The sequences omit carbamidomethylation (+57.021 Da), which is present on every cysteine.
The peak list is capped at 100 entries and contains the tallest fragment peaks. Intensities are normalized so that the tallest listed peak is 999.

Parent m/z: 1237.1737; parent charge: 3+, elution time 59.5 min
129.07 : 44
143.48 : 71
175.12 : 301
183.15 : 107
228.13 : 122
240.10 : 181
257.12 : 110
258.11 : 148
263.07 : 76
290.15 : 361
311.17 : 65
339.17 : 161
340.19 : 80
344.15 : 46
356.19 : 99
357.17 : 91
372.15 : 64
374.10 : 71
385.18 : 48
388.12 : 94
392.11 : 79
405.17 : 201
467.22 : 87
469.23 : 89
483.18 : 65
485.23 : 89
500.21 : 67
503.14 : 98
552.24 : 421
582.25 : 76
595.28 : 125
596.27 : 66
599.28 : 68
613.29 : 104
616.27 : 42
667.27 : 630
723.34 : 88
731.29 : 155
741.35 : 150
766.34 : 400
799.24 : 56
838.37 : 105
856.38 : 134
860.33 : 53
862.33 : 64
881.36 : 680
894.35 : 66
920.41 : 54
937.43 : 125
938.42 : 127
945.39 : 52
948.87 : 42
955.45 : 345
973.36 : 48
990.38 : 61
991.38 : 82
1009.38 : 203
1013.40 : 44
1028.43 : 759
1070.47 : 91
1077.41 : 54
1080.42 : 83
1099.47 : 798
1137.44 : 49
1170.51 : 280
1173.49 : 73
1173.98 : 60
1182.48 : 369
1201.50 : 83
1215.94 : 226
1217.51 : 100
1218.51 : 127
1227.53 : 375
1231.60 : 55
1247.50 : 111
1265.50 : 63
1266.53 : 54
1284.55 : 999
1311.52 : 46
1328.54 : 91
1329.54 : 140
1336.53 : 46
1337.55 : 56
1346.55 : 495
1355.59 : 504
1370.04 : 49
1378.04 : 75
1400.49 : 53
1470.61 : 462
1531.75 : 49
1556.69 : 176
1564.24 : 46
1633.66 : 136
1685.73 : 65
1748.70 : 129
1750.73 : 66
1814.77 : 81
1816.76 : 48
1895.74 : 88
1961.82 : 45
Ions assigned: 175.12 y_1; 290.15 y_2; 405.17 y_3; 552.24 y_4; 667.27 y_5; 766.34 y_6; 881.36 y_7; 1028.43 y_8; 1099.47 y_9; 1170.51 y_10; 1227.53 y_11; 1284.55 y_12; 1355.59 y_13; 1470.61 y_14; 1633.66 y_15; 1748.70 y_16; 1895.74 y_17; 1077.41 y_19(2+); 1182.48 y_21(2+); 1378.04 y_24(2+); 258.11 b_2; 357.17 b_3; 485.23 b_4; 613.29 b_5; 741.35 b_6; 856.38 b_7; 955.45 b_8; 1070.47 b_9; 1217.51 b_10; 1346.55 b_11; 1556.69 b_13; 1685.73 b_14; 1814.77 b_15; 1961.82 b_16; 1266.53 y_12-18; 1173.98 y_21-17(2+); 1311.52 y_23-18(2+); 240.10 b_2-18; 339.17 b_3-18; 467.22 b_4-18; 595.28 b_5-18; 723.34 b_6-18; 838.37 b_7-18; 937.43 b_8-18; 938.42 b_8-17; 1328.54 b_11-18; 129.07 internal AG; 228.13 internal QV; 257.12 internal QQ; 263.07 internal DM[+15.9949]; 340.19 internal EPI; 356.19 internal QVQ; 372.15 internal QQD; 374.10 internal DM[+15.9949]E-18; 385.18 internal QQQ; 392.11 internal DM[+15.9949]E; 469.23 internal EPIE; 500.21 internal QQQD; 616.27 internal PIEEM[+15.9949]; 731.29 internal PIEEM[+15.9949]D; 1218.51 b_10 iso1; 1329.54 b_11-18 iso1
Match: EQVQQQDVDM[+15.9949]EPIEEM[+15.9949]DYDAGGAAFDVDFDDR [99%]
Mods: oxidation on M10 and oxidation on M16; Theoretical neutral mass: 3708.4992 Da; Explained intensity: 82%; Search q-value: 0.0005; Measured neutral mass: 3708.499 Da

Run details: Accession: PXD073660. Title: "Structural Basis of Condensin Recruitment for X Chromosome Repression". Sample species: Caenorhabditis elegans. Conditions of this sample: treatment: BS3 cross-linking; dose: 0.5 mM BS3; extract: in-gel trypsin digest of cross-linked bands. Digest: trypsin. Recorded on Orbitrap Ascend.